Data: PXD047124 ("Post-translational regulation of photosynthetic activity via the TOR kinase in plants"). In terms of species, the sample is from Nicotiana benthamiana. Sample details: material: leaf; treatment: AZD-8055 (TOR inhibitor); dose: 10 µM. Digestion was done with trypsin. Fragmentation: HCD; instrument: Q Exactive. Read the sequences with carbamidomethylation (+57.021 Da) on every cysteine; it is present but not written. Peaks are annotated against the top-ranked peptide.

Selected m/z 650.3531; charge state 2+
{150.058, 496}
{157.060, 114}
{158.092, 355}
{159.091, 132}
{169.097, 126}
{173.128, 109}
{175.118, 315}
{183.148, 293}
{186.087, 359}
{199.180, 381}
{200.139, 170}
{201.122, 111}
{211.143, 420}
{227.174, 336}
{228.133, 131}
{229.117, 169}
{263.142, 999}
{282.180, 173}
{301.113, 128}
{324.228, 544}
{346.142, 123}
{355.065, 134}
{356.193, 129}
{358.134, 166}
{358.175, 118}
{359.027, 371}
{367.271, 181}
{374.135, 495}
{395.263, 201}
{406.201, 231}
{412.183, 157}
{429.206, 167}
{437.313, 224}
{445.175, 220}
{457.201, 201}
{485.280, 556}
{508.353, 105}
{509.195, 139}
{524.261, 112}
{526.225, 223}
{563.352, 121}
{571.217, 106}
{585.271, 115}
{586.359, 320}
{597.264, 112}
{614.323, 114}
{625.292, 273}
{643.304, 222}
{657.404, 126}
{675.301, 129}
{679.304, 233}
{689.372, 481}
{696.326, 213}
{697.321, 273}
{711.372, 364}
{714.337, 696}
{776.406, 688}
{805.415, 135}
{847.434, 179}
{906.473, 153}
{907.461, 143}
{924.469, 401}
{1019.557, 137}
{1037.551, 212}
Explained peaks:
  263.142 y2
  714.337 b8
  324.228 int PLL
  150.058 y1
  924.469 b10
  186.087 b2
  158.092 a2
  586.359 y5
  697.321 b8-NH3
  625.292 b7-H2O
  437.313 int PLLL
  526.225 b6-H2O
  643.304 b7
  696.326 b8-H2O
  1037.551 b11
  395.263 int APLL
  457.201 b5
  282.180 int APL
  429.206 a5
  358.134 b4
  906.473 b10-H2O
  1019.557 b11-H2O
  301.113 b3
  657.404 y6
Likeliest peptide: NADGVSVAPLLLM
How sure: very high, 99%
Modifications: none | Precursor mass error: +0.9 ppm | Intensity explained: 45% | Cleavages seen: 9 of 12 | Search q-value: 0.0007 | Termini: one end was not made by the enzyme | Order not fixed by the main ion series: N1-A2, S6-V7, P9-L10